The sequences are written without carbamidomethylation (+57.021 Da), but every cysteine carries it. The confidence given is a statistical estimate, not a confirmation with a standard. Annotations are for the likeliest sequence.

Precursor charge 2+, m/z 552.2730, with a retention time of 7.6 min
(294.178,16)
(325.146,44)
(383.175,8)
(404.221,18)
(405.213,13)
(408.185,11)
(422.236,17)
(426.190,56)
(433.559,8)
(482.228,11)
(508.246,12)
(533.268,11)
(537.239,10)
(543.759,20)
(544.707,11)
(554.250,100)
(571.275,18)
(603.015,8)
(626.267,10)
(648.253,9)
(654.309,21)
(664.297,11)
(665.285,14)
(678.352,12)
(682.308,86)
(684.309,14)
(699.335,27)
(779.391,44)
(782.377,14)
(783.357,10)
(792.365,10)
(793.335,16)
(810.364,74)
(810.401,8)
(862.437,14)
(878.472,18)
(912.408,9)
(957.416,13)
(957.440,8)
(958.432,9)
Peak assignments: 294.178 [y_2] | 325.146 [b_3] | 404.221 [y_3-H2O] | 405.213 [y_3-NH3] | 408.185 [b_4-H2O] | 422.236 [y_3] | 426.190 [b_4] | 533.268 [y_4-NH3] | 543.759 [precursor-NH3++] | 554.250 [b_5] | 654.309 [a_6] | 664.297 [b_6-H2O] | 665.285 [b_6-NH3] | 678.352 [y_5] | 682.308 [b_6] | 779.391 [y_6] | 792.365 [b_7-H2O] | 793.335 [b_7-NH3] | 810.364 [b_7] | 878.472 [y_7] | 957.440 [b_8]
Assignment: QD(-18.01)VTQQQFK
Match confidence: fairly high, 90%
Calculated mass: 1102.5407 Da; Bond coverage: 7 of 8; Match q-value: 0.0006; Observed mass: 1102.531 Da; Order not shown by the fragments: Q1-D2

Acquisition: Washed sperm were sonicated in lysis buffer, and protein was quantified by BCA and digested with trypsin. Peptides were separated on a 25 cm C18 column with a nanoElute UHPLC and analysed label-free on a timsTOF Pro in PASEF mode. Recorded for this sample: organism: Macaca fascicularis; material: sperm. Digested with trypsin. The instrument in this experiment was timsTOF Pro.